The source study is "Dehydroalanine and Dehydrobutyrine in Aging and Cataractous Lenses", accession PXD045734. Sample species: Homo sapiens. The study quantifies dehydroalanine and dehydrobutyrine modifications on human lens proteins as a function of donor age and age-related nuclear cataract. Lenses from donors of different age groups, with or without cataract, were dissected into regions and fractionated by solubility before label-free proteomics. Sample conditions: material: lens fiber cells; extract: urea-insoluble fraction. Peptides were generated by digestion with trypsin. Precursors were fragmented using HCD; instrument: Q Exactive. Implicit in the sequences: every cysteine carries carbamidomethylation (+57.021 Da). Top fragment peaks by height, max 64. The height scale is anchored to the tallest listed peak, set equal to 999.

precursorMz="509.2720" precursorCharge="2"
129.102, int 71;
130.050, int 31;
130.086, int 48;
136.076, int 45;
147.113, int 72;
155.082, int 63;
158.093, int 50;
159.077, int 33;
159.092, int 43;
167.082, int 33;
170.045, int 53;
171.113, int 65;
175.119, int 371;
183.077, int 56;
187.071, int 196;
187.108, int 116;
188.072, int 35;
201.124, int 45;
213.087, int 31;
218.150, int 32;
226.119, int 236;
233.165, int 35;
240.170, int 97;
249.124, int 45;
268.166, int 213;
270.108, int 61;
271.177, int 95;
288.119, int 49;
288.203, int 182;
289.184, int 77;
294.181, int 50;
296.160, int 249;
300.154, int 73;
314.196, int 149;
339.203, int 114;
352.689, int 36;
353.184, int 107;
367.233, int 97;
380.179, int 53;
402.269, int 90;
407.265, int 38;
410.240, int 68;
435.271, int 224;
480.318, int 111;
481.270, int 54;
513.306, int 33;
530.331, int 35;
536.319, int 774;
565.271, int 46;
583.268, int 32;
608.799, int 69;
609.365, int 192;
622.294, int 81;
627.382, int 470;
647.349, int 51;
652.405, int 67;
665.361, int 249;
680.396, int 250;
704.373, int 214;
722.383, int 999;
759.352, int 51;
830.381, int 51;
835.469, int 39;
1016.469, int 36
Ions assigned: 155.082 (a2); 158.093 (y1-NH3); 159.077 (int(GE-CO)); 171.113 (int(LG)); 175.119 (y1); 183.077 (b2); 187.071 (int(GE)); 249.124 (int(TF)); 268.166 (a3); 270.108 (int(GET-H2O)); 271.177 (y2-NH3); 288.119 (int(GET)); 288.203 (y2); 296.160 (b3); 300.154 (int(LGE)); 352.689 (y6-H2O^2+); 353.184 (b4); 435.271 (y3); 536.319 (y4); 583.268 (b6); 647.349 (y5-H2O); 665.361 (y5); 704.373 (y6-H2O); 722.383 (y6); 835.469 (y7)
Peptide call: [Gln->pyro-Glu]-QALGETFIR, 99%
Elemental formula: C46H72N12O14 | Precursor mass error: +0.3 ppm | Share of listed intensity explained: 58% | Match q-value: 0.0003 | Stretches of unproven order: Q1-A2